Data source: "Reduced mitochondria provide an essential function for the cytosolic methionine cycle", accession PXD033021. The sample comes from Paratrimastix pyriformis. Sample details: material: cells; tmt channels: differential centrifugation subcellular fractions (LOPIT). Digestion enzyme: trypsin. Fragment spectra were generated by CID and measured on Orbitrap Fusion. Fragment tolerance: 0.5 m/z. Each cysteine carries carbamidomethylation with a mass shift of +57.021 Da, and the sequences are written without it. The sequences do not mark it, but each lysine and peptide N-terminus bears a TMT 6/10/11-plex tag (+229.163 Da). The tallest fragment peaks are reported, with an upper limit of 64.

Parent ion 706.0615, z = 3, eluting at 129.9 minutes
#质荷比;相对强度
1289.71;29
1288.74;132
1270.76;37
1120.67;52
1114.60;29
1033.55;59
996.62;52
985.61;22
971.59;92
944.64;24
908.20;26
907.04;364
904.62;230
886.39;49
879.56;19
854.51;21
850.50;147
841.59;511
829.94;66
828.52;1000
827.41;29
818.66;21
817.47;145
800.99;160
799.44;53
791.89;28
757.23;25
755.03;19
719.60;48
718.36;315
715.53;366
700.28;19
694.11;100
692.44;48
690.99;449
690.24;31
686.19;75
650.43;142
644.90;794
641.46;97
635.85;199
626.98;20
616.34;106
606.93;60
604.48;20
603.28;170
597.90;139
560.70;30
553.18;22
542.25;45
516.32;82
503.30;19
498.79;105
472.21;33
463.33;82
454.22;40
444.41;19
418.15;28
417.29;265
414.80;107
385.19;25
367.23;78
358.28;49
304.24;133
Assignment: ATTLVLPASESVDSVLER
Conf.: 0.99
Lower-ranked matches: -
Elemental formula: C89[13C]4H159N22[15N]O32
Monoisotopic mass: 2115.1626 Da
Error: +0.0 ppm
Explained intensity: 85%
Cleavages seen: 15 of 17
Taxon: Paratrimastix pyriformis
Assigned peaks:
- 304.24: y2
- 414.80: b6 2+
- 417.29: y3
- 418.15: y3 iso1
- 463.33: b7 2+
- 503.30: b3
- 516.32: y4
- 597.90: b10-H2O 2+
- 603.28: y5
- 606.93: b10 2+
- 616.34: b4
- 635.85: y12-H2O 2+
- 641.46: b11-H2O 2+
- 644.90: y12 2+
- 650.43: b11 2+
- 690.99: b12-H2O 2+
- 692.44: y13-H2O 2+
- 715.53: b5
- 718.36: y6
- 799.44: y7-H2O
- 800.99: b14 2+
- 817.47: y7
- 818.66: y7 iso1
- 828.52: b6
- 841.59: b15-H2O 2+
- 850.50: b15 2+
- 904.62: y8
- 907.04: b16 2+
- 971.59: b17 2+
- 996.62: b8
- 1033.55: y9
- 1120.67: y10
- 1288.74: y12
- 1289.71: y12 iso1